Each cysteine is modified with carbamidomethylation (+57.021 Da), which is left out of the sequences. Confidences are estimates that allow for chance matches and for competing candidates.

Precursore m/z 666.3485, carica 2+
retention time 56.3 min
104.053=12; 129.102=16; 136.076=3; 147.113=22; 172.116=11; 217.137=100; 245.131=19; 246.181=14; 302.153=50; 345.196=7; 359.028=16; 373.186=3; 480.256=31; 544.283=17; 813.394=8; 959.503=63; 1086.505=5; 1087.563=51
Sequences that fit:
* MIGAPEKETEVK - good
Modified residues: none
Chemical formula: C57H98N14O20S
Intensity explained: 92%
Protein: Azurin (PP_4870, Q88DF5)
Protein's organism: Pseudomonas putida
Residues the ladder does not order: M1-I2, P5-E10
Peak labels:
M immonium 104.05
y1-H2O 129.10
y1 147.11
a2 217.14
b2 245.13
y2 246.18
b3 302.15
a4 345.20
b4 373.19
y8^2 480.26
y10^2 544.28
y8 959.50
b10 1086.51
y10 1087.56

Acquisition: The sample was prepared from Pseudomonas putida KT2440. Experimental condition: strain: PaW85 (KT2440 isogenic); material: whole cells; genotype: truA deletion; medium: M9 glucose + casamino acids; time: mid-log phase. Protease for the digest: trypsin. Source instrument: LTQ Orbitrap XL.